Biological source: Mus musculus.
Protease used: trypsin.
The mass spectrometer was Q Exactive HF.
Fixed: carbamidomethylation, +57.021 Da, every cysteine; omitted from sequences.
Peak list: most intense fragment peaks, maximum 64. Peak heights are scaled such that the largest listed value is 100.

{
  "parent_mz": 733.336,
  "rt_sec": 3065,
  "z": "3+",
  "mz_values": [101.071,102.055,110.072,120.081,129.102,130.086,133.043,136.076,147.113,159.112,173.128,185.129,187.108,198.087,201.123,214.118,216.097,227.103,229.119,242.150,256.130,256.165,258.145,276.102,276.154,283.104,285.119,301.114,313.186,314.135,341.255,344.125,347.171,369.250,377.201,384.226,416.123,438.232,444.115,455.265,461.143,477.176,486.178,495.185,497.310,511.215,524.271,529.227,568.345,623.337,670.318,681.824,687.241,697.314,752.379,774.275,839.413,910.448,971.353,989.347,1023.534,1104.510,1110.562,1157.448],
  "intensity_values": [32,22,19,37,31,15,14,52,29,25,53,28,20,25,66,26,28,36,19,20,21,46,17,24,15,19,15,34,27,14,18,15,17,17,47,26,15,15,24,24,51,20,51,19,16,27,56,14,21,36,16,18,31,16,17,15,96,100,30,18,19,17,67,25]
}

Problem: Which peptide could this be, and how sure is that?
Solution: QDGCPESQSVSLASEVFTEK (0.99)

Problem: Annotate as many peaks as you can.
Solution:
147.11  y1
276.15  y2
377.20  y3
524.27  y4
623.34  y5
752.38  y6
839.41  y7
910.45  y8
1023.53  y9
1110.56  y10
301.11  b3
461.14  b4
687.24  b6
774.28  b7
129.10  y1-H2O
130.09  y1-NH3
258.15  y2-H2O
283.10  b3-H2O
444.12  b4-NH3
971.35  b9-H2O
1157.45  b11-H2O
101.07  a1
216.10  a2
159.11  SV-CO internal
173.13  SL-CO internal
185.13  LA internal
187.11  SV internal
201.12  SL internal
227.10  PE internal
229.12  EV internal
314.14  PES internal
529.23  PESQS internal
102.06  imm E
120.08  imm F
133.04  imm C(cam)

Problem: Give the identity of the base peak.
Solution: The ion at m/z 910.448 is y8, corresponding to the last 8 residues (ASEVFTEK), charge 1+.

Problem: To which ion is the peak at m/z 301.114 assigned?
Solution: The m/z 301.114 peak is b3, meaning the first 3 residues (QDG), charge 1+.

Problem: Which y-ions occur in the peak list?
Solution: y1, y2, y3, y4, y5, y6, y7, y8, y9 and y10.

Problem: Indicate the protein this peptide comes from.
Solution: Ankyrin-2 (Ank2, Q8C8R3), residues 2286 to 2305.